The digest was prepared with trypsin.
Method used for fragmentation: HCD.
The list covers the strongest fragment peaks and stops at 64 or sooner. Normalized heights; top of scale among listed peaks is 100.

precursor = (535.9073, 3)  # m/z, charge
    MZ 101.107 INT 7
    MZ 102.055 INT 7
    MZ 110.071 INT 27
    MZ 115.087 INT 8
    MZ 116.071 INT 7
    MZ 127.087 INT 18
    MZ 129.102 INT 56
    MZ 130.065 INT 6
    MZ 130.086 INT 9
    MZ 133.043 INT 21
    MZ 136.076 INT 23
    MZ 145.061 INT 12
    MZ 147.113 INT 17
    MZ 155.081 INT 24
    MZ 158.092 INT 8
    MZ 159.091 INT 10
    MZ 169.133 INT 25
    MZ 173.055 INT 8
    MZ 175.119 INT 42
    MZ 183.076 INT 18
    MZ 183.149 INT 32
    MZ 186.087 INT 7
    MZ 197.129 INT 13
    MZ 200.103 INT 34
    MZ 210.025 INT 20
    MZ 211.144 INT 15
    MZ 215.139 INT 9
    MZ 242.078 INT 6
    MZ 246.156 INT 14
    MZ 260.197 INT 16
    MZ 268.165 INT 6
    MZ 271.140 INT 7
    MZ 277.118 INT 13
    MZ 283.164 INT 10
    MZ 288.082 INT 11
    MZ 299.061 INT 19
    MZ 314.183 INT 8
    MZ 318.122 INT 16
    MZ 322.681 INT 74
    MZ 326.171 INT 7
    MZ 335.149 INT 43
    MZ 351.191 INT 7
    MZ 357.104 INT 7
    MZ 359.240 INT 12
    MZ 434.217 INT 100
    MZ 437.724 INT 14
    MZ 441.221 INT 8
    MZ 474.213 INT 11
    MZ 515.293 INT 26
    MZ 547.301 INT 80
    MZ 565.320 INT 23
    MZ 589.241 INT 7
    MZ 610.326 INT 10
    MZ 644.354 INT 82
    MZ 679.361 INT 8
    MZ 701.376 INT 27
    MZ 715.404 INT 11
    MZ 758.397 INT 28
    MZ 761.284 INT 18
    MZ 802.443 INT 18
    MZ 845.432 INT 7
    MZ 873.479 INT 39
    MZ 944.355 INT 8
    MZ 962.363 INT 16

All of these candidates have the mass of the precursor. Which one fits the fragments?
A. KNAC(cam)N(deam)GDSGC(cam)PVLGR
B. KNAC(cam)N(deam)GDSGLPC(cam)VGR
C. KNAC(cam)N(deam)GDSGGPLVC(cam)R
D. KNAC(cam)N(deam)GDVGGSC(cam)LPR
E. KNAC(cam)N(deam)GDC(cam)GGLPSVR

Option C: KNAC(cam)N(deam)GDSGGPLVC(cam)R.

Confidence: 0.99
Ion assignments:
| m/z | ion |
|---|---|
| 101.107 | a(1) |
| 127.087 | internal GP-CO |
| 133.043 | immonium C(cam) |
| 145.061 | internal SG |
| 155.081 | internal GP |
| 158.092 | y(1)-NH3 |
| 173.055 | internal N(deam)G |
| 175.119 | y(1) |
| 183.149 | internal PL-CO |
| 186.087 | internal NA |
| 211.144 | internal PL |
| 268.165 | internal GPL |
| 288.082 | internal N(deam)GD |
| 314.183 | b(3) |
| 318.122 | y(2)-NH3 |
| 322.681 | y(5)(2+) |
| 335.149 | y(2) |
| 351.191 | y(6)(2+) |
| 434.217 | y(3) |
| 474.213 | b(4) |
| 547.301 | y(4) |
| 589.241 | b(5) |
| 644.354 | y(5) |
| 701.376 | y(6) |
| 758.397 | y(7) |
| 761.284 | b(7) |
| 845.432 | y(8) |
| 944.355 | b(10)-H2O |
| 962.363 | b(10) |